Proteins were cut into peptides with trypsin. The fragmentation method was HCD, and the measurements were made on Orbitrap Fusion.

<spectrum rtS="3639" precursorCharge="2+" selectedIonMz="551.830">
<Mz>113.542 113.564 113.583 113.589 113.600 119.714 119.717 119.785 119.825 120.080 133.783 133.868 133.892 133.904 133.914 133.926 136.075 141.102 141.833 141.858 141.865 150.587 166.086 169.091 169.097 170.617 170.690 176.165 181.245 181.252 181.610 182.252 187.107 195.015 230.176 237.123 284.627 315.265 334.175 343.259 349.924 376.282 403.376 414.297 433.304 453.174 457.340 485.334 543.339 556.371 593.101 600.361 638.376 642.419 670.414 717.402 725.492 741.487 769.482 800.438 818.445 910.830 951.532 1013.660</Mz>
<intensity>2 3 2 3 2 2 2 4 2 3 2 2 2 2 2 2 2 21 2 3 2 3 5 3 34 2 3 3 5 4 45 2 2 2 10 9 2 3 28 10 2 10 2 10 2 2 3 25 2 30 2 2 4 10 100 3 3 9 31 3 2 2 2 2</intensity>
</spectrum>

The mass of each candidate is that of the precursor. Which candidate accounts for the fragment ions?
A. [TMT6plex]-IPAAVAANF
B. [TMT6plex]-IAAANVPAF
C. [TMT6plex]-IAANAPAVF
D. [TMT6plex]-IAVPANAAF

The answer is [TMT6plex]-IAAANVPAF, option B.

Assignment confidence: 99%
Identified fragments: 120.080 [F immonium]; 141.102 [int. PA-CO]; 166.086 [y1+]; 169.097 [int. PA]; 237.123 [y2+]; 315.265 [a1+]; 334.175 [y3+]; 343.259 [b1+]; 414.297 [b2+]; 457.340 [a3+]; 485.334 [b3+]; 556.371 [b4+]; 642.419 [a5+]; 670.414 [b5+]; 741.487 [a6+]; 769.482 [b6+]